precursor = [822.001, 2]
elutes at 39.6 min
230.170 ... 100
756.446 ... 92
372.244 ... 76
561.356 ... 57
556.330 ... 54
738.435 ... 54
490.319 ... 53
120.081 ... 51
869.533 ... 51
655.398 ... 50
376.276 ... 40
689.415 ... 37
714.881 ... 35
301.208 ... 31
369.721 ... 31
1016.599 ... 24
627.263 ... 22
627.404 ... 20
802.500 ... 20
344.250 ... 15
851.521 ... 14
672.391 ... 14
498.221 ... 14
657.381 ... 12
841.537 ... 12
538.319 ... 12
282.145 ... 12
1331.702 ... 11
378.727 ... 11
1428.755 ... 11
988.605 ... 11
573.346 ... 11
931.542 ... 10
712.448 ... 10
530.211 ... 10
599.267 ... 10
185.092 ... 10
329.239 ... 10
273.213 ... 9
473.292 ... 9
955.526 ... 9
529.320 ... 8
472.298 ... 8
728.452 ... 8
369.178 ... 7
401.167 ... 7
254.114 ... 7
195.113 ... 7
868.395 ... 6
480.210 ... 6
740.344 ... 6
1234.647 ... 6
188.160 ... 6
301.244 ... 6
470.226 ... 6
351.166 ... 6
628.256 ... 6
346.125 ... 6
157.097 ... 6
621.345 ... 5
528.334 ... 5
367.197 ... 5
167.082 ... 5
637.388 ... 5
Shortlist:
  (+229.16)-VAEQVLNAVNK(+229.16) (very high, 98%)
Theoretical neutral mass: 1641.9820 Da | Bonds covered: 7 of 10 | Protein: Retinoid-inducible serine carboxypeptidase (SCPEP1, Q9HB40) | Protein positions: 233-243 | Species: Homo sapiens | Precursor neutral mass: 1641.987 Da | Order taken from the database: A2-E3, N7-V9
Marked peaks: 230.170: intact tag, 301.244: a1, 329.239: b1, 376.276: y1, 473.292: y2-NH3, 490.319: y2, 529.320: b3, 657.381: b4, 728.452: a5, 738.435: b5-H2O, 756.446: b5, 841.537: a6, 851.521: b6-H2O, 869.533: b6

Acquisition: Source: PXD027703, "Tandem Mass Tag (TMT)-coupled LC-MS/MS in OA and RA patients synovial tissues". Source organism: Homo sapiens. Experimental condition: run type: fraction series; material: synovial tissue; mixed groups: rheumatoid arthritis pools and osteoarthritis pools; extract: high pH reversed-phase peptide fraction. Digestion was done with trypsin. Setup: Q Exactive, HCD.